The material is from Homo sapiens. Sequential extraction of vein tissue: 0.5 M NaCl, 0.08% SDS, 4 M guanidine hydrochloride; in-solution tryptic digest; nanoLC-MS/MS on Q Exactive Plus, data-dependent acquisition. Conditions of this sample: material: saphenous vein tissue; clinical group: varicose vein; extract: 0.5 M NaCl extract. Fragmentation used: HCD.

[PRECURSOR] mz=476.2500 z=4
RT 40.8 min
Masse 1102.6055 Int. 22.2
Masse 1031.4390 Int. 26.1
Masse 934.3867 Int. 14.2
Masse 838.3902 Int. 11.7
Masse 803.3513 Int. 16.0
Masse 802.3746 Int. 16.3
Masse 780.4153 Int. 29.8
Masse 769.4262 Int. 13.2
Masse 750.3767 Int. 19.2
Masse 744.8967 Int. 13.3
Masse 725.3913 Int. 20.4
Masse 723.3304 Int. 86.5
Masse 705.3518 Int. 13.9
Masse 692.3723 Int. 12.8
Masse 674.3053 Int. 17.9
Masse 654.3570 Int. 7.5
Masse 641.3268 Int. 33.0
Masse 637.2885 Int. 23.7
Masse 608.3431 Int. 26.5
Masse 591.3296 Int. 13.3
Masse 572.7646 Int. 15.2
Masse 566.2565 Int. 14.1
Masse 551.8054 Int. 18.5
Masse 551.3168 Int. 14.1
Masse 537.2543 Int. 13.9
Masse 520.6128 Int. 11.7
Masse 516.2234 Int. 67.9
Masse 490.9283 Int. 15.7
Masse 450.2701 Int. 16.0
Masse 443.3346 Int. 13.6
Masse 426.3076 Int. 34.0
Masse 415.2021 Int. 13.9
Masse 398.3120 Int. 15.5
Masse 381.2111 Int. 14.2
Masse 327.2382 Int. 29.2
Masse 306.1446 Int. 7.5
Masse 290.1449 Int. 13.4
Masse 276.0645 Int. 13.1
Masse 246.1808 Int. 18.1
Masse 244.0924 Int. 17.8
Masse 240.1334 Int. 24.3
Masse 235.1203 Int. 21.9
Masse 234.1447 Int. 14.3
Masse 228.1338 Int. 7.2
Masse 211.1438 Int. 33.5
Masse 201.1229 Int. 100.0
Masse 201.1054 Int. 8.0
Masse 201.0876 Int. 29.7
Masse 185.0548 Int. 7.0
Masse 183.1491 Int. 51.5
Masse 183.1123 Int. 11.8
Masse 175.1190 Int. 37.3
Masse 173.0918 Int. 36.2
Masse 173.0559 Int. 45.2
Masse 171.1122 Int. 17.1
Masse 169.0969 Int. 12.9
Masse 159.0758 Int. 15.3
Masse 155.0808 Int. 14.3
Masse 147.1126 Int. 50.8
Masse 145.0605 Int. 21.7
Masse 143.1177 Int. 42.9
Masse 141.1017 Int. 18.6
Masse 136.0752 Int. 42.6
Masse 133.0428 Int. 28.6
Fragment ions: {"147.1126": "y1", "234.1447": "y2", "381.2111": "y3", "641.3268": "y5", "769.4262": "y6", "1102.6055": "y9", "551.8054": "y9²⁺", "744.8967": "y12²⁺", "780.4153": "y13²⁺", "520.6128": "y13³⁺", "173.0559": "b1", "244.0924": "b2", "145.0605": "a1", "136.0752": "Y immonium"}
Likeliest peptide: [+43.0058]-EAVAEEKPHVKPYFSK 0.99
Modified residues: carbamylation on the N-terminus | Elemental formula: C87H132N22O26 | Calculated mass: 1900.9683 Da | Error: +1.4 ppm | Share of listed intensity explained: 23% | Source protein: Myosin light chain kinase, smooth muscle (MYLK, Q15746) | Location: 1798-1813 | Order not shown by the fragments: E5-K7, P8-V10, P12-Y13